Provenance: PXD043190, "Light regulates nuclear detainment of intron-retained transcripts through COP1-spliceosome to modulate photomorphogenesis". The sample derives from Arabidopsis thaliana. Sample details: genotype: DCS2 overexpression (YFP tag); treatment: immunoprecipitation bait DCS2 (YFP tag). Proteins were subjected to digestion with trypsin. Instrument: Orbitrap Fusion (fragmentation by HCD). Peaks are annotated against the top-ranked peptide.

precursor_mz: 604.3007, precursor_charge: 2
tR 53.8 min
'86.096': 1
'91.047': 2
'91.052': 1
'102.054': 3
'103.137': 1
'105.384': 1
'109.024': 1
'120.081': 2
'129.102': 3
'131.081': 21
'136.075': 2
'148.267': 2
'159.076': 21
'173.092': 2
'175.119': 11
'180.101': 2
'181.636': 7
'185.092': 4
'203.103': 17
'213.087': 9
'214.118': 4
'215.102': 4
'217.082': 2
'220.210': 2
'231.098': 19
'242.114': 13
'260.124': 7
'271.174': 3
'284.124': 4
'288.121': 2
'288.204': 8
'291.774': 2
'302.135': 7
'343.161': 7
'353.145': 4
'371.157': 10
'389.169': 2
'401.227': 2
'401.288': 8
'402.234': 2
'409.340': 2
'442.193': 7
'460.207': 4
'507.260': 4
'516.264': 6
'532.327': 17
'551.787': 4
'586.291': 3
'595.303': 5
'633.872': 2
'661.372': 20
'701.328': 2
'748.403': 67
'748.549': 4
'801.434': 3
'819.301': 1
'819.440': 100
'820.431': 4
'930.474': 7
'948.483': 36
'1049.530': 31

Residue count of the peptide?
11 residues in total.

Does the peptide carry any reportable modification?
Negative.

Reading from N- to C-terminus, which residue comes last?
Arginine (R)

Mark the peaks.
y1 = 175.119, y2 = 288.204, y3 = 401.288, y4 = 532.327, y5 = 661.372, y6 = 748.403, y7 = 819.440, y8 = 948.483, y9 = 1049.530, b2 = 159.076, b3 = 260.124, b4 = 389.169, b5 = 460.207, y2-NH3 = 271.174, y7-H2O = 801.434, y8-H2O = 930.474, y9-H2O 2+ = 516.264, y10-H2O 2+ = 551.787, b3-H2O = 242.114, b4-H2O = 371.157, b5-H2O = 442.193, a2 = 131.081, precursor-H2O 2+ = 595.303, internal AT = 173.092, internal TE-CO = 203.103, internal TE-H2O = 213.087, internal SE = 217.082, internal TE = 231.098, internal ATE-H2O = 284.124, internal EAS = 288.121, internal ATE = 302.135, imm. L/I = 86.096, imm. E = 102.054

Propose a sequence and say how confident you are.
* SATEASEMILR	0.99

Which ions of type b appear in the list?
b2, b3, b4 and b5.

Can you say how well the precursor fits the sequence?
Theoretical m/z = 604.3030, thus error = -3.8 ppm.

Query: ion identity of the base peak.
Ion: y7. m/z: 819.440. Corresponds to the last 7 residues (ASEMILR), charge 1+.

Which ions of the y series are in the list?
y1, y2, y3, y4, y5, y6, y7, y8 and y9.